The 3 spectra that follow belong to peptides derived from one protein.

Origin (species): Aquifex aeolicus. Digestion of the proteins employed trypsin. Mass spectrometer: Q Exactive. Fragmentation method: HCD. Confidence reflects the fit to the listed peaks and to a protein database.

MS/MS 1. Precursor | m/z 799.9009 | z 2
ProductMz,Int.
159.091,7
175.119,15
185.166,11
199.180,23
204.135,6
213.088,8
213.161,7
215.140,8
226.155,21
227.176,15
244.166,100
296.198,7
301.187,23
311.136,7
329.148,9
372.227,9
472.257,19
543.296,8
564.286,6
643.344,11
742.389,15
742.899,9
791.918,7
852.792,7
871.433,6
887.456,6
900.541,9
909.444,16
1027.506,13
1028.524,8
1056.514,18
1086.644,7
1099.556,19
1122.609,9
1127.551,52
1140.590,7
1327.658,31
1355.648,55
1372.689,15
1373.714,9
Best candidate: DRFELTFFAPMPK
Conf.: 0.90
Next best: none found
Annotated peaks: 244.166 y2, 1355.648 b11, 1127.551 b9, 1327.658 y11, 226.155 y2-H2O, 1099.556 a9, 472.257 y4, 1056.514 b8, 909.444 b7, 742.389 y12++, 1028.524 a8, 543.296 y5, 215.140 int(LT), 564.286 b9++

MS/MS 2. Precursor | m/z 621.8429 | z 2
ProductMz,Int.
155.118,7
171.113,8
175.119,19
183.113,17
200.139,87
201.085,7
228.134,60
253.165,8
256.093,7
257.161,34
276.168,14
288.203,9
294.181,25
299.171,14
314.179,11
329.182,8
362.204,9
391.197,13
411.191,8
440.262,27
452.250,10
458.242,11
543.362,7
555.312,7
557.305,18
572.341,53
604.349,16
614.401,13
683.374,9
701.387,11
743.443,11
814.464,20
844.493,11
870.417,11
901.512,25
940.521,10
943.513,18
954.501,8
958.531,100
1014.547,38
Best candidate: GGGIGGTEAAIALR
Conf.: 0.99
Next best: none found
Annotated peaks: 958.531 y10, 228.134 int(GGI), 901.512 y9, 175.119 y1, 614.401 y6, 844.493 y8, 743.443 y7, 940.521 y10-H2O, 288.203 y2, 329.182 int(IGGT), 543.362 y5

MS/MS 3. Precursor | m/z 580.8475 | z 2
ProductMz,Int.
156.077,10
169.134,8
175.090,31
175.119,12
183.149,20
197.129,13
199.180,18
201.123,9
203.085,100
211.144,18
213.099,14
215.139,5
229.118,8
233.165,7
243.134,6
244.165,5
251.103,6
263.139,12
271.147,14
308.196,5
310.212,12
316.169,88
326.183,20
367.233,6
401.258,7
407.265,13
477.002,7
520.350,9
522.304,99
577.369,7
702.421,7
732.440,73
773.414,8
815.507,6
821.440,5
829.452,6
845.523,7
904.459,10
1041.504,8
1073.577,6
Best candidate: AMLIPIPVLGH
Conf.: 0.99
Next best: none found
Annotated peaks: 203.085 b2, 522.304 y5, 316.169 b3, 732.440 y7, 175.090 a2, 183.149 int(IP-CO), 326.183 y3, 211.144 int(IP), 213.099 y2, 407.265 int(PIPV), 197.129 int(PV), 310.212 int(IPV), 156.077 y1, 520.350 int(PIPVL), 169.134 int(PV-CO), 577.369 int(PIPVLG), 845.523 y8, 367.233 int(PVLG), 308.196 int(PIP)

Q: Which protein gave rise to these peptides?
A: FAD/NAD(P)-binding domain-containing protein (aq_788, O66978).

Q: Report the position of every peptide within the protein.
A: GGGIGGTEAAIALR (8-21), DRFELTFFAPMPK (181-193), AMLIPIPVLGH (357-367).

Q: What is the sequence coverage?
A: Covered: 38 of 389 residues = 10%.